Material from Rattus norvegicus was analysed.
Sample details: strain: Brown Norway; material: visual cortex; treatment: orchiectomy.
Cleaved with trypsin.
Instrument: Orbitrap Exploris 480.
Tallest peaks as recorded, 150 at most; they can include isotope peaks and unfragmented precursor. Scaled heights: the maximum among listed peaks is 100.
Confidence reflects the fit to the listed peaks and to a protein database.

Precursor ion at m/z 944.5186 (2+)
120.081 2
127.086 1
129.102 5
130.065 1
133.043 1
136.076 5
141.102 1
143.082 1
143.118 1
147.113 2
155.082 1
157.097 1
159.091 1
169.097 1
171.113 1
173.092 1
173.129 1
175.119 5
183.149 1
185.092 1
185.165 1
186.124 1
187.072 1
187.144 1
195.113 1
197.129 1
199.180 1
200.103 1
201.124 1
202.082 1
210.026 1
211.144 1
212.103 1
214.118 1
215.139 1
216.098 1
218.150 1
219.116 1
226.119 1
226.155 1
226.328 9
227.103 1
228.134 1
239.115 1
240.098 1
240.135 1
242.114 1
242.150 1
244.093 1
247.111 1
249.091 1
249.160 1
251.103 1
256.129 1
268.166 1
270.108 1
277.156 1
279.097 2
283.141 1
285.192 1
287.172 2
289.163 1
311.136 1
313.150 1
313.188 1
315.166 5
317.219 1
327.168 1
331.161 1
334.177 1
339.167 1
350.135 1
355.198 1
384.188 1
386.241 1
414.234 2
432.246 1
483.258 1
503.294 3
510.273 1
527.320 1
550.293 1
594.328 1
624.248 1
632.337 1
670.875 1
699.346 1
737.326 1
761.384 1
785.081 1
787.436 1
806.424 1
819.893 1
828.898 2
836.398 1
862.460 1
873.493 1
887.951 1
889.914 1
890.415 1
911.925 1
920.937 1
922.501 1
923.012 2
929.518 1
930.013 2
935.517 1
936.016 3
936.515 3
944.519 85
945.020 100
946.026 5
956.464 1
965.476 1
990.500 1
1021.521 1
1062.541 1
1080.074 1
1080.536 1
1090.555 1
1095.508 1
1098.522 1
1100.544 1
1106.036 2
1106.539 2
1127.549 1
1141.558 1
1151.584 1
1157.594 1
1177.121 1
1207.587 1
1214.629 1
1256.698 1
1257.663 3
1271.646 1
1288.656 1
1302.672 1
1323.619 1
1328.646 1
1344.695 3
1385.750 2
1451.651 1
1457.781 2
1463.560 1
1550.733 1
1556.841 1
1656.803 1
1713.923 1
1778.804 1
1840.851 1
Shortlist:
1) SGGIVISPFRLEELTNR (prob. 99%)
Modifications: none | Calculated mass: 1887.0214 Da | Share of listed intensity explained: 65% | Source protein: Coiled-coil domain containing 6 (Ccdc6, D4AEK9) | Position in protein: 39-55 | Species: Rattus norvegicus
Ions assigned: F immonium 120.081, y1 175.119, b3 202.082, internal GGI 228.134, a4 287.172, y2 289.163, b4 315.166, a5 386.241, b5 414.234, y4 503.294, b6 527.320, y5 632.337, y6 761.384, y13 2+ 787.436, prec-H2O 2+ 935.517, prec 2+ 944.519, prec 2+ M+1 945.020, b12 1256.698, y10-NH3 1257.663, y11-NH3 1344.695, b13 1385.750, y12-NH3 1457.781, y13-NH3 1556.841, b16 1713.923